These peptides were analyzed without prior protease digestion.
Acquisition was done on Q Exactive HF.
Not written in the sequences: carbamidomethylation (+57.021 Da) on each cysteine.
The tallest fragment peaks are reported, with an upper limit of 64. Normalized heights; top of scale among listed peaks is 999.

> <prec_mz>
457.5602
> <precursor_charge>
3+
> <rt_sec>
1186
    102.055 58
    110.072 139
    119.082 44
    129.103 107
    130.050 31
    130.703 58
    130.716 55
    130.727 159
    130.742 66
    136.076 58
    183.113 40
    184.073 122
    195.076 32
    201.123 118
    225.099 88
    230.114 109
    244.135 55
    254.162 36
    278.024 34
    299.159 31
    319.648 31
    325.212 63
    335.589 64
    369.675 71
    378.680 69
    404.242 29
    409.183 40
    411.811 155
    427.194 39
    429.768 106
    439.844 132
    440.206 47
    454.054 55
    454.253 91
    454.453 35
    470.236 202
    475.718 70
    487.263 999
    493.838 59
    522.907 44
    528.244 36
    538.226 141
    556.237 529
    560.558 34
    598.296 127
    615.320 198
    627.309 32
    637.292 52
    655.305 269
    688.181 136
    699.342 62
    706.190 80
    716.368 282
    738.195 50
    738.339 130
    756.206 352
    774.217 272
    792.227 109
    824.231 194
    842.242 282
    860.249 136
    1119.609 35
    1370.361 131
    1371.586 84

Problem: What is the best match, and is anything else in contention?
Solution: HSTTEVTQPRTN
Estimated confidence: secure, 99%

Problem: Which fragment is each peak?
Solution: y4 = 487.26 | y4++ = 244.14 | y5 = 615.32 | y6 = 716.37 | b2 = 225.10 | b4 = 427.19 | b5 = 556.24 | b6 = 655.31 | b7++ = 378.68 | y4-NH3 = 470.24 | y5-NH3 = 598.30 | y5-H2O++ = 299.16 | y6-NH3 = 699.34 | b4-H2O = 409.18 | b5-H2O = 538.23 | b6-H2O = 637.29 | b7-H2O = 738.34 | b7-H2O++ = 369.68 | a5 = 528.24 | a6 = 627.31 | internal VT-H2O = 183.11 | internal VT = 201.12 | internal TQ = 230.11 | internal PR = 254.16 | E immonium = 102.06 | H immonium = 110.07